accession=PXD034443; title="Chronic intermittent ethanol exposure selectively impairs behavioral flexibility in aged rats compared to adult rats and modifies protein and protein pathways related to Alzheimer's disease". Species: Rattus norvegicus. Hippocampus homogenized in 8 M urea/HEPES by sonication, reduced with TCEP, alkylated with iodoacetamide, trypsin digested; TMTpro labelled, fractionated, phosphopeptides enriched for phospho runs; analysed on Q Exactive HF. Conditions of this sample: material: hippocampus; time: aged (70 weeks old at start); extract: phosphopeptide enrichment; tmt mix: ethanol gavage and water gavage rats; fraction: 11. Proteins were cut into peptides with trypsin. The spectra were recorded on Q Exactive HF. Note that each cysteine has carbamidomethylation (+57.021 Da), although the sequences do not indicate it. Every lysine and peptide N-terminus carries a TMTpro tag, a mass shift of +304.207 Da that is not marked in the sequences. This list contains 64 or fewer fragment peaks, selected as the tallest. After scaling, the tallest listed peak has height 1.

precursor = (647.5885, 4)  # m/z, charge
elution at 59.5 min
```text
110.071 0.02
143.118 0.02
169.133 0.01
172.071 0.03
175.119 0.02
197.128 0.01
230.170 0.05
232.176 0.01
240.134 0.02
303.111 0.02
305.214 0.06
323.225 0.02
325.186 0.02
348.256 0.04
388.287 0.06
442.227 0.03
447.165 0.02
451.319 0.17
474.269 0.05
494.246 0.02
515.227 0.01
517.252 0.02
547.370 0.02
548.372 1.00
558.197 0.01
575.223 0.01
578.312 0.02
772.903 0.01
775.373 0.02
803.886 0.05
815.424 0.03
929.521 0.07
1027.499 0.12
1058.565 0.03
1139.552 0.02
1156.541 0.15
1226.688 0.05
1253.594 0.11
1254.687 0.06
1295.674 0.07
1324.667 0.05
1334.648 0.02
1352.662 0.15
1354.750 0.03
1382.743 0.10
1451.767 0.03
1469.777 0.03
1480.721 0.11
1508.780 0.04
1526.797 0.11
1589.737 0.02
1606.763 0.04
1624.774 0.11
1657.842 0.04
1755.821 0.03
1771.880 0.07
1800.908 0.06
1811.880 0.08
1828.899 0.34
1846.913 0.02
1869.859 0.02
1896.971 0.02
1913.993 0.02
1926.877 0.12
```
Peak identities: 451.32 y1 +K, 548.37 y2 +P, 1027.50 b5, 1156.54 b6 +E, 1253.59 b7 +P, 1352.66 b8 +V, 1480.72 b9 +Q, 494.25 b9+++, 1624.77 b11 +SG, 1755.82 b12 +M, 1869.86 b13 +N, 1926.88 b14 +G, 929.52 b5-H3PO4, 1058.57 b6-H3PO4, 578.31 b7-H3PO4++, 1254.69 b8-H3PO4, 1334.65 b8-H2O, 1382.74 b9-H3PO4, 1469.78 b10-H3PO4, 775.37 b10-H2O++, 1526.80 b11-H3PO4, 1606.76 b11-H2O, 803.89 b11-H2O++, 1657.84 b12-H3PO4, 1771.88 b13-H3PO4, 1828.90 b14-H3PO4, 1324.67 a8, 169.13 internal PV-CO, 172.07 internal NG, 197.13 internal PV, 303.11 internal GMN, 325.19 internal PVQ, 305.21 intact tag
Top candidate: RRS(ph)QDEPVQSGMNGIPK - secure
Elemental formula: C93[13C]14H182N29[15N]4O36PS
Calculated monoisotopic mass: 2586.3235 Da
Mass error: +0.6 ppm
Source protein: Sarcoplasmic/endoplasmic reticulum calcium ATPase regulator ARLN (Arln, Q498U0)
Stretches of unproven order: R1-D5, S10-G11